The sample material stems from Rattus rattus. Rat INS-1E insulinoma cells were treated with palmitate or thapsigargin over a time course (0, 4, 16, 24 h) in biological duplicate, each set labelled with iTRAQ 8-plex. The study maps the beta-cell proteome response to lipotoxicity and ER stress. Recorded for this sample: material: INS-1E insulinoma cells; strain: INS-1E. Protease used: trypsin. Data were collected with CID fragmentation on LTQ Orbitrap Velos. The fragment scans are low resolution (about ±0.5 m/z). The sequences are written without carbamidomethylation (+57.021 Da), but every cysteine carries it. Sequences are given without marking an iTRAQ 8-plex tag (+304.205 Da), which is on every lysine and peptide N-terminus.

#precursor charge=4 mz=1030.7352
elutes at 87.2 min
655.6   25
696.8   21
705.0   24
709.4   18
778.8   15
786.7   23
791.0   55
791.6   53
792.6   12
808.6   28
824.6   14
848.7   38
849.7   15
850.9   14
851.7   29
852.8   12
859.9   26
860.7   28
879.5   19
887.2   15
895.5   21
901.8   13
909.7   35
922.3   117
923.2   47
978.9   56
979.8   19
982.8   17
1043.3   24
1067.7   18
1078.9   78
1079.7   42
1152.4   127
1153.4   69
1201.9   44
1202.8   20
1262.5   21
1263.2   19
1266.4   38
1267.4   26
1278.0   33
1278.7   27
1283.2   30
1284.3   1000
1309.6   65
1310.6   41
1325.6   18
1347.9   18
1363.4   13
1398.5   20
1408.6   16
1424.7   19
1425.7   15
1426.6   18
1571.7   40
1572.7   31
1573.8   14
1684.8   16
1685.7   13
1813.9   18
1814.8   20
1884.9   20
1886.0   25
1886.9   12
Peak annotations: y13++ at 791.0, y15++ at 922.3, y17++ at 1043.3, y18++ at 1078.9, y19++ at 1152.4, y20++ at 1201.9, y21++ at 1266.4, b6+ at 895.5, b12-H2O+ at 1571.7, b12-H2O+ isotope at 1572.7
Candidates:
- TVGM(+31.99)VAGDEETYEVFAELFDPVIQERHNGYDPR, 0.35
Neutral mass: 4118.912 Da